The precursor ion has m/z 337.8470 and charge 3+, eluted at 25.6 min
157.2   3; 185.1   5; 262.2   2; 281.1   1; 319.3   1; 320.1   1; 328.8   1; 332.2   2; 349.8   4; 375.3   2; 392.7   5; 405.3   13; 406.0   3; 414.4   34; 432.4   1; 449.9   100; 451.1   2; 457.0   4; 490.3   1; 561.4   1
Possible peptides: {"IAEHADLSR": "99%"}
Error: +4.6 ppm
Backbone bonds with an ion: 4 of 8
Measured neutral mass: 1010.519 Da
Order not shown by the fragments: H4-A5, D6-R9
Ions assigned:
b2	185.1
y6 2+	349.8
y7-H2O 2+	405.3
y7 2+	414.4
y8 2+	449.9
y4	490.3

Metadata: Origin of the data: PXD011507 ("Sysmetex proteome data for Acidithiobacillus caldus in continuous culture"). This sample is of Acidithiobacillus caldus origin. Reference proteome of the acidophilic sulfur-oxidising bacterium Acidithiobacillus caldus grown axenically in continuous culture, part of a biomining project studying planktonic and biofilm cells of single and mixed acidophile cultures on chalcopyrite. Protease: trypsin. Fragmentation was carried out by CID, with LTQ Orbitrap Elite as the instrument. Low-resolution MS/MS; allow 0.5 m/z on fragment masses.